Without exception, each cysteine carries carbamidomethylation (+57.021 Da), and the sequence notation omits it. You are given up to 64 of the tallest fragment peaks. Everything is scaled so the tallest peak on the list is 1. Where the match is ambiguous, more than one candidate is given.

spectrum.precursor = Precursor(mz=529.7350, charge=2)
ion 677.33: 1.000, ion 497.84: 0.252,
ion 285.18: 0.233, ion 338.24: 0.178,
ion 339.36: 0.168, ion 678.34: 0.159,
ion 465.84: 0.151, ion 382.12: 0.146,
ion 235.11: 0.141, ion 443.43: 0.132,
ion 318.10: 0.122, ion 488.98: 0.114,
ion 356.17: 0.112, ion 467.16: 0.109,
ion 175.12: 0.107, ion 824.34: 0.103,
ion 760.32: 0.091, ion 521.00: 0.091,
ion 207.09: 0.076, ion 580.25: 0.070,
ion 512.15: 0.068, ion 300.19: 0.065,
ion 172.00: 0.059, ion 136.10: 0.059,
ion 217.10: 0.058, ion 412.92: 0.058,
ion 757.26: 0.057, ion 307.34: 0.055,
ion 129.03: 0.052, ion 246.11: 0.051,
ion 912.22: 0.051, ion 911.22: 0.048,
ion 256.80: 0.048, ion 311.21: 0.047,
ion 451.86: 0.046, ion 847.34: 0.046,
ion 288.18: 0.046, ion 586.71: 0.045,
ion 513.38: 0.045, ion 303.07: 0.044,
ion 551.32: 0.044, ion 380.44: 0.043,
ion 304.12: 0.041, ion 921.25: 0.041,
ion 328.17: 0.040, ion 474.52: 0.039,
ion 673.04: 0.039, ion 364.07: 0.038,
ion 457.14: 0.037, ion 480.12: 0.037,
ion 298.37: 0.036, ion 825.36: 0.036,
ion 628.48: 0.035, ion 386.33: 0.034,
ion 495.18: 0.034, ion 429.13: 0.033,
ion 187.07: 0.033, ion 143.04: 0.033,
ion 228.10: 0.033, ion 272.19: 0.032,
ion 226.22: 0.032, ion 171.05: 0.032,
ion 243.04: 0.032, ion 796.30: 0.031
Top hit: M[Oxidation]SM[Oxidation]PLEYR
Reliability: 0.99
Not ruled out: nothing close
Modifications: oxidation on M1 and oxidation on M3; Elemental formula: C44H71N11O15S2; Calculated monoisotopic mass: 1057.4573 Da; Precursor error: -1.7 ppm; Share of listed intensity explained: 43%; Backbone bonds with an ion: 6 of 7; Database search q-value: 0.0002; From protein: Golgi pH regulator A (GPR89A, B7ZAQ6); Location: 400-407; Taxon: Homo sapiens
Assignments: [(136.10, "imm. Y"), (175.12, "y1"), (207.09, "a2"), (217.10, "b2-18"), (235.11, "b2"), (338.24, "y2"), (364.07, "b3-18"), (382.12, "b3"), (467.16, "y3"), (521.00, "precursor-18(2+)"), (580.25, "y4"), (677.33, "y5"), (678.34, "y5+i"), (824.34, "y6"), (825.36, "y6+i")]

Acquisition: Species listed for the study: Homo sapiens and Human coronavirus OC43. Cleavage enzyme: trypsin. The fragmentation method was HCD, and the measurements were made on Orbitrap Fusion Lumos. Fragment tolerance: 0.5 m/z.